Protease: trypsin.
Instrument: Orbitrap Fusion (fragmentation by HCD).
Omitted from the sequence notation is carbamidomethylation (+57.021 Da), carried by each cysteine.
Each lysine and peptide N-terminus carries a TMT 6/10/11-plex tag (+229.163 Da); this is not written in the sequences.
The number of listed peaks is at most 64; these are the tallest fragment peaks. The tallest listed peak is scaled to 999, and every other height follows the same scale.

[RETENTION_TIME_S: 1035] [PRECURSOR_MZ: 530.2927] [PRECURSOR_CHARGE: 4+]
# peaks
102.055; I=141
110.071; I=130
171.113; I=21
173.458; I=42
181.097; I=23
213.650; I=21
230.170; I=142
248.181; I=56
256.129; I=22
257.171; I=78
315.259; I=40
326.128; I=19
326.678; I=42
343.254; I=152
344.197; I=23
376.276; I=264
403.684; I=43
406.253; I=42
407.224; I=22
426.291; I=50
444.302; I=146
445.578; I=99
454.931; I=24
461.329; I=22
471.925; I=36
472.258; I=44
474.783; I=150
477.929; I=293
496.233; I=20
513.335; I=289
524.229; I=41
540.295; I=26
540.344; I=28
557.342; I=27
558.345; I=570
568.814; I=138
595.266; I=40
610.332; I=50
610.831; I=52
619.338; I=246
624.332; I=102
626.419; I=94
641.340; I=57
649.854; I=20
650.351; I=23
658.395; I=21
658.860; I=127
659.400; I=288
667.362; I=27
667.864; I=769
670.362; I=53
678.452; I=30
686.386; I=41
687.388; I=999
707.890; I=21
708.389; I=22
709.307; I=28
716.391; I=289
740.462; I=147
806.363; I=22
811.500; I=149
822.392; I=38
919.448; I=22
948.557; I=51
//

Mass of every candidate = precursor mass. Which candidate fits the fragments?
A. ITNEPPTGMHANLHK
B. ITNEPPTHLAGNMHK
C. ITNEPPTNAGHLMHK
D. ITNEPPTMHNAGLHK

A: ITNEPPTGMHANLHK. Compare the matched b and y ions: 19 for A, 13 for B, 13 for C and 14 for D.

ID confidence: 0.99
Annotation: 376.276 (y1) | 513.335 (y2) | 257.171 (y2++) | 626.419 (y3) | 740.462 (y4) | 811.500 (y5) | 406.253 (y5++) | 948.557 (y6) | 474.783 (y6++) | 568.814 (y8++) | 619.338 (y9++) | 667.864 (y10++) | 445.578 (y10+++) | 716.391 (y11++) | 477.929 (y11+++) | 343.254 (b1) | 444.302 (b2) | 558.345 (b3) | 687.388 (b4) | 610.332 (y9-H2O++) | 658.860 (y10-H2O++) | 426.291 (b2-H2O) | 670.362 (b4-NH3) | 315.259 (a1) | 256.129 (internal-PTG) | 326.128 (internal-GMH) | 524.229 (internal-PTGMH) | 595.266 (internal-PTGMHA) | 102.055 (imm E) | 110.071 (imm H) | 230.170 (cleaved tag) | 610.831 (y9-H2O++ 13C)